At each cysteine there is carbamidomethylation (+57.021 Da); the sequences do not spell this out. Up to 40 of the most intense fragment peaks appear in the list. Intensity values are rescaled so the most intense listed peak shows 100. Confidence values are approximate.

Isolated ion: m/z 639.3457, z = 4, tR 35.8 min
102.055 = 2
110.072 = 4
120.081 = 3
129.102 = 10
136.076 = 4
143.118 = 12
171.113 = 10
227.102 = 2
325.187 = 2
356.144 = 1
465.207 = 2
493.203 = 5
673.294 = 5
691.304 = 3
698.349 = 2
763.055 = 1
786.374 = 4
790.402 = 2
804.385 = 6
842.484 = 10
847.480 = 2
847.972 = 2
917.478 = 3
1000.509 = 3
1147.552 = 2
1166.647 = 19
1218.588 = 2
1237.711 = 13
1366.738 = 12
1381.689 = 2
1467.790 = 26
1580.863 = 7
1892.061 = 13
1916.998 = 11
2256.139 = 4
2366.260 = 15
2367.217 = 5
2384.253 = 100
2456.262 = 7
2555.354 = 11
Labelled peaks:
- y7+, 842.484
- y10+ +PLN, 1166.647
- y11+ +A, 1237.711
- y12+ +E, 1366.738
- y13+ +T, 1467.790
- y14+ +L, 1580.863
- y15++ +L, 847.480
- y17+ +PT, 1892.061
- y21+, 2384.253
- b2+ +VA, 171.113
- y1-H2O+, 129.102
- y21-H2O+, 2366.260
- y21-NH3+, 2367.217
- a2+, 143.118
- int PE, 227.102
- int PLN, 325.187
- int PEE, 356.144
- int EHPT, 465.207
- int PEEH, 493.203
- int PEEHPT, 691.304
- imm. E, 102.055
- imm. H, 110.072
Possible sequences:
- VAPEEHPTLLTEAPLNPKANREK	strong
Monoisotopic mass: 2553.3551 Da; Precursor mass error: -0.5 ppm; Cleavages seen: 9 of 22; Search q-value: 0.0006; Order not fixed by the main ion series: V1-A2, P3-H6, P7-T8, P14-N16, P17-K23

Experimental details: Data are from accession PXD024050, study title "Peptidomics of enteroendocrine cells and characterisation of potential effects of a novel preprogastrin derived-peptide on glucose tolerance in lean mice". Species: Mus musculus. Digestion: trypsin. For these measurements the instrument was Q Exactive.